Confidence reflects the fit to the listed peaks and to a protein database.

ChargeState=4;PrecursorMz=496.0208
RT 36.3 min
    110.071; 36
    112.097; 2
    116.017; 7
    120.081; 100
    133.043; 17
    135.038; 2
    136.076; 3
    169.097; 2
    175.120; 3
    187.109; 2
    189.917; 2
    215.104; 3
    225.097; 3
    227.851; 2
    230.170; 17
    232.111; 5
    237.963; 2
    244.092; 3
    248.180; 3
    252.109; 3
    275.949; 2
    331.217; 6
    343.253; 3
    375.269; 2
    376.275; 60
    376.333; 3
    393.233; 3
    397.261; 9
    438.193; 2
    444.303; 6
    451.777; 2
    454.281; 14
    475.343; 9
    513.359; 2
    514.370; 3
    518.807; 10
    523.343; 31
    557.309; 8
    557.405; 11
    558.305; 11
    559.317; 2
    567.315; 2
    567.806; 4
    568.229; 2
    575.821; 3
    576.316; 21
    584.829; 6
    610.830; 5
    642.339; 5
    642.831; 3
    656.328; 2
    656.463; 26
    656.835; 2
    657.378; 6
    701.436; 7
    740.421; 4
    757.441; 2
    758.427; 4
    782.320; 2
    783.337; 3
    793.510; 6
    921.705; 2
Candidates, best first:
* [TMT6plex]-ITIVHNEDC[Carbamidomethyl]FFK[TMT6plex]	almost certain
Chemical formula: C85[13C]8H143N19[15N]2O24S
Calculated monoisotopic mass: 1980.0545 Da
Intensity explained: 70%
Bonds covered: 10 of 11
From protein: Follistatin-related protein 5 (FSTL5, Q8N475)
Location: 125-136
Species: Homo sapiens
Neutral mass: 1980.054 Da
Order not fixed by the main ion series: I3-V4
Peak identities: 376.28 [y1], 523.34 [y2], 343.25 [b1], 444.30 [b2], 656.46 [b4], 793.51 [b5], 397.26 [b5++], 454.28 [b6++], 518.81 [b7++], 576.32 [b8++], 656.33 [b9++], 567.32 [b8-H2O++], 567.81 [b8-NH3++], 244.09 [int(NE)], 252.11 [int(HN)], 110.07 [imm. H], 120.08 [imm. F], 133.04 [imm. C(cam)], 230.17 [whole tag], 656.84 [b9++ isotope]

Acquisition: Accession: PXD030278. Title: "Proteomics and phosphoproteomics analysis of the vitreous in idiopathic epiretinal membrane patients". This one is from Homo sapiens. Recorded for this sample: material: vitreous humor. Protein digestion was performed with trypsin. The mass spectrometer used was Orbitrap Exploris 480, with HCD as the fragmentation method.